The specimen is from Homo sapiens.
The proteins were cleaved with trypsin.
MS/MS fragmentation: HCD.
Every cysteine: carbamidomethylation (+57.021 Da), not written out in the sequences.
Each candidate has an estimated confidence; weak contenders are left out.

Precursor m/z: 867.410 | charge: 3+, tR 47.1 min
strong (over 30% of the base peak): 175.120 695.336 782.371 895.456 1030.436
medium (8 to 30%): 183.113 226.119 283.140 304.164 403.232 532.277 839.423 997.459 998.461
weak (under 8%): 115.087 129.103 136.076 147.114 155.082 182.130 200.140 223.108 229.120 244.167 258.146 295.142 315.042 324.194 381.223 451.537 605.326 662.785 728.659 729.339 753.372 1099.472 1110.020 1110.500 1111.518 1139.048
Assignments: [(175.120, "y1"), (304.164, "y2"), (403.232, "y3"), (532.277, "y4"), (695.336, "y5"), (782.371, "y6"), (895.456, "y7"), (839.423, "y14++"), (155.082, "internal GP"), (226.119, "internal PQ"), (229.120, "internal EV"), (283.140, "internal GPQ"), (136.076, "imm(Y)")]
Best match: GGN[+0.9840]SLSDYKQVLGPQCLSYEVER 0.50 / GGNSLSDYKQVLGPQCLSYEVER isolated at M+1 0.20 / GGNSLSDYKQ[+0.9840]VLGPQCLSYEVER 0.10 / GGNSLSDYKQVLGPQ[+0.9840]CLSYEVER 0.05
Source protein: Protein-arginine deiminase type-1 (PADI1, Q9ULC6); Location: 218-240; Observed mass: 2599.208 Da